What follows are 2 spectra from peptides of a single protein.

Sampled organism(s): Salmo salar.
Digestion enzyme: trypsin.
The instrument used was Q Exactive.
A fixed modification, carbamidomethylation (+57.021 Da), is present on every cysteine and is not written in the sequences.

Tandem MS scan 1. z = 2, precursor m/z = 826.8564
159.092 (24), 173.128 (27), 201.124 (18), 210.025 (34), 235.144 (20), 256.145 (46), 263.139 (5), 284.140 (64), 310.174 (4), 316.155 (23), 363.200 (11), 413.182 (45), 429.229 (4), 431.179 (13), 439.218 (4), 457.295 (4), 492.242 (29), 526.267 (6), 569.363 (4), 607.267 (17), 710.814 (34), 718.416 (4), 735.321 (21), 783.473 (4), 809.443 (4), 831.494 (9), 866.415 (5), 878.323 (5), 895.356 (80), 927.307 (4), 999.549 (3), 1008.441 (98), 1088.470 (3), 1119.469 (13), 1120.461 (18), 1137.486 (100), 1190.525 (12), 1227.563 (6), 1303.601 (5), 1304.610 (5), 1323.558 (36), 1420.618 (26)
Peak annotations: y9 1137.486, y8 1008.441, y7 895.356, PW internal 284.140, PW-CO internal 256.145, PWE internal 413.182, y10 1323.558, y11++ 710.814, y4 492.242, y11 1420.618, Imm-W 159.092, y6 735.321, y9-NH3 1120.461, y5 607.267, y9-H2O 1119.469, y3 363.200, PWEL internal 526.267, y7-NH3 878.323
Suggested sequence: MTPWELCQDETSR
Chance of being right: 99%
Competing matches: none close

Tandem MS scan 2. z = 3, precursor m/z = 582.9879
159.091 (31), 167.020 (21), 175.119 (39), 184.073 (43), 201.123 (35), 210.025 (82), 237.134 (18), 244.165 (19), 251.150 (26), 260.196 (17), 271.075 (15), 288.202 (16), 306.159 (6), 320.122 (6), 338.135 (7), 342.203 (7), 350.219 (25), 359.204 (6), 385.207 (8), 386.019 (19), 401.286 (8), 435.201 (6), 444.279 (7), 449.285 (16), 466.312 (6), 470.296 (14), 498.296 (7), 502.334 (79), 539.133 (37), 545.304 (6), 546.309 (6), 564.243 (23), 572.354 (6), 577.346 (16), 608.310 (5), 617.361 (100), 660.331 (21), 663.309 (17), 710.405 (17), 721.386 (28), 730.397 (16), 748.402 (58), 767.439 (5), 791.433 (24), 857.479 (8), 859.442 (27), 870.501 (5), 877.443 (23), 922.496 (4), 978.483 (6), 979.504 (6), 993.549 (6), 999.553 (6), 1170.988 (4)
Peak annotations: y5 617.361, y4 502.334, y6 748.402, y1 175.119, Imm-W 159.091, y7-H2O 859.442, y7 877.443, y6-H2O 730.397, y2 288.202, b4 470.296, y3 401.286, LDI internal 342.203, b8 999.553, y8 978.483, b7 870.501
Suggested sequence: IKLDIWTEMN[+0.9840]TLLR
Chance of being right: 99%
Competing matches: none close

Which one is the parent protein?
Plasma protease C1 inhibitor isoform X1 (LOC106609962, A0ABM3F5N5).

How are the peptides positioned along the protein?
MTPWELCQDETSR (235-247), IKLDIWTEMNTLLR (515-528).

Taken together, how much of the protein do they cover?
27 of 612 residues (4%).